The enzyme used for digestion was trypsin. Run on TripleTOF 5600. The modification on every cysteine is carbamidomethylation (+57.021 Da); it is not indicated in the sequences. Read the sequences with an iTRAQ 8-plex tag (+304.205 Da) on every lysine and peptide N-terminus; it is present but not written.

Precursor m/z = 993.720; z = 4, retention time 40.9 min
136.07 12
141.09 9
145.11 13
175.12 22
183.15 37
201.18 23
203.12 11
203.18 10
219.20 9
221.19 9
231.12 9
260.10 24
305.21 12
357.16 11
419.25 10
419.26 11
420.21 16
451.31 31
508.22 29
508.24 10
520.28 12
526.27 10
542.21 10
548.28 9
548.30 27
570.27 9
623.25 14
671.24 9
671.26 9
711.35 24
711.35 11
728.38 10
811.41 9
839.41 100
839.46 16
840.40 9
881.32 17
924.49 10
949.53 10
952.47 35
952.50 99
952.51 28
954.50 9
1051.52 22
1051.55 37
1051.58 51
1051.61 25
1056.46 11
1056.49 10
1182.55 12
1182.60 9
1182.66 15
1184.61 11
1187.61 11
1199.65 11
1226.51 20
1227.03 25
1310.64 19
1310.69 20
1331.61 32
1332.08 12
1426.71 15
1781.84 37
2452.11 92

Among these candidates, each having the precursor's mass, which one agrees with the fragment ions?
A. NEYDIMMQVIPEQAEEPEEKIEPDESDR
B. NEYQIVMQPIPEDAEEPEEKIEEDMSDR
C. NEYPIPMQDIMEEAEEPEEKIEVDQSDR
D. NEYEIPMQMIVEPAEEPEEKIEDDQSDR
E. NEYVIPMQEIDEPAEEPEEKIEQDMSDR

B, i.e. NEYQIVMQPIPEDAEEPEEKIEEDMSDR.

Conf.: secure, 99%
Ion assignments: y1 = 175.12, y4 = 508.22, y5 = 623.25, y7 = 881.32, y9 = 1426.71, y12 = 1781.84, y18 = 2452.11, y20++ = 1331.61, b1 = 419.25, b2 = 548.30, b3 = 711.35, b4 = 839.41, b5 = 952.50, b6 = 1051.58, b7 = 1182.60, b8 = 1310.69, int MQ = 260.10, immonium Y = 136.07